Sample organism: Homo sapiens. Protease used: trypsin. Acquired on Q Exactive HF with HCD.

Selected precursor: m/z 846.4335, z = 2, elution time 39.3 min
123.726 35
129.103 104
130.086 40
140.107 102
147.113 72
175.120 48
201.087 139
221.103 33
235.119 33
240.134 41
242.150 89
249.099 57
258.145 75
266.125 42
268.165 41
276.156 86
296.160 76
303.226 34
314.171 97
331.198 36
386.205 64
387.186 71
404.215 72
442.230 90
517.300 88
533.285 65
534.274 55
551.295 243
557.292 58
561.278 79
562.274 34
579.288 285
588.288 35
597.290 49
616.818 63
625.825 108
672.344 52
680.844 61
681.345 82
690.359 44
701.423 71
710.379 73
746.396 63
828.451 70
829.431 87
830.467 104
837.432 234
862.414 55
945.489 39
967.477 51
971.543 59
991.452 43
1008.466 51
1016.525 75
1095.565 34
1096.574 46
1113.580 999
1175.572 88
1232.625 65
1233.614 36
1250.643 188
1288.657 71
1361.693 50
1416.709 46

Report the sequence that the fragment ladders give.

The precursor, m/z 846.4335 with charge state 2+, has neutral mass 1690.852 Da.

The y series is read from the C-terminus and starts from water plus a proton (19.018):
y1 147.113: +128.095 = K
y2 276.156: +129.043 = E
y3 404.215: +128.059 = Q
y4 517.300: +113.085 = L/I
y? 701.423: +184.123 = a gap that fits A + L/I (order open)
y? 830.467: +129.044 = E
y? 945.489: +115.022 = D
y? 1016.525: +71.036 = A
y? 1113.580: +97.055 = P
y? 1250.643: +137.063 = H
Final y -> MH+: 441.22 = a stretch of undetermined residues

b ions read from the N-terminal end; the starting point is a proton (1.007):
b2 201.087: +200.080 = a gap that fits A + E, or C + P (order open)
b3 314.171: +113.084 = L/I
b4 442.230: +128.059 = Q
b5 579.288: +137.058 = H
b? 862.414: +283.126 = a gap that fits P + W (order open)
b? 991.452: +129.038 = E
b? 1175.572: +184.120 = a gap that fits A + L/I (order open)
b? 1288.657: +113.085 = L/I
b? 1416.709: +128.052 = Q
Gap from the last b ion to MH+ - H2O: 257.14 = a gap that fits E + K, or R + T (order open)

Result: [gap 200.080]LQHPADE[gap 184.120]LQEK, incomplete where a mass is shown. L stands for leucine or isoleucine, which have the same mass.

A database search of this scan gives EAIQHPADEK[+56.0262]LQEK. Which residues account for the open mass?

EA weighs 200.080, for the gap of 200.080.
K[+56.0262] weighs 184.121, for the gap of 184.120.
Total: 1690.853 Da calculated, 1690.852 Da from the precursor.

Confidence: strong, 90%
Marked peaks: y1-18 at 129.103, y1-17 at 130.086, y1 at 147.113, b2 at 201.087, int HP at 235.119, int IQ at 242.150, y2-18 at 258.145, int QH at 266.125, y2 at 276.156, b3-18 at 296.160, b3 at 314.171, y3-18 at 386.205, y3-17 at 387.186, y3 at 404.215, b4 at 442.230, y4 at 517.300, a5 at 551.295, y9(2+) at 557.292, b5-18 at 561.278, b5 at 579.288, b10(2+) at 588.288, int PADEK[+56.0262] at 597.290, y10-18(2+) at 616.818, y10(2+) at 625.825, y11-18(2+) at 680.844, y11-17(2+) at 681.345, y5 at 701.423, int PADEK[+56.0262]L at 710.379, y12(2+) at 746.396, y6 at 830.467, precursor-18(2+) at 837.432, b8 at 862.414, y7 at 945.489, b9 at 991.452, y8 at 1016.525, y9-18 at 1095.565, y9-18+i at 1096.574, y9 at 1113.580, b10 at 1175.572, y10-18 at 1232.625, y10-17 at 1233.614, y10 at 1250.643, b11 at 1288.657, b12 at 1416.709